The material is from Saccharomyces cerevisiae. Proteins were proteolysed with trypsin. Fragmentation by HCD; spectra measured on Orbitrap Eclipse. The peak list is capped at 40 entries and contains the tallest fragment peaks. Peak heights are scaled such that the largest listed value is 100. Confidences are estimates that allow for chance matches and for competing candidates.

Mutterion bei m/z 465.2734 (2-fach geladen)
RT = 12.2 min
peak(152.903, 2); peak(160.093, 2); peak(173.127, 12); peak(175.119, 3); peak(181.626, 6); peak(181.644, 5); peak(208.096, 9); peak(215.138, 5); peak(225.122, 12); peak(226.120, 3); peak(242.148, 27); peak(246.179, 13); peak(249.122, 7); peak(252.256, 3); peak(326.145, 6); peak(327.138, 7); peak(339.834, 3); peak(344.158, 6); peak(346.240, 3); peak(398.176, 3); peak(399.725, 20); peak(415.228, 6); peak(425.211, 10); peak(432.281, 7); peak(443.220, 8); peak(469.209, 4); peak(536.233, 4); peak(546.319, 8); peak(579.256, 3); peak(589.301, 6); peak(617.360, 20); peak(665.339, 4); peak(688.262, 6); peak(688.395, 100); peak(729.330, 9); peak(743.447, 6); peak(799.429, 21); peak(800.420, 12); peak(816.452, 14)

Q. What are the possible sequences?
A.
1. LQAANSVVK	0.99

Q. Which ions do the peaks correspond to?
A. 225.122 (b2-17), 242.148 (b2), 246.179 (y2), 399.725 (y8-18^2+), 432.281 (y4), 546.319 (y5), 617.360 (y6), 688.395 (y7), 799.429 (y8-17), 816.452 (y8)

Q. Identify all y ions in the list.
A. y2, y4, y5, y6, y7 and y8.

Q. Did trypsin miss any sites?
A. Zero.

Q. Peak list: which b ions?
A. b2.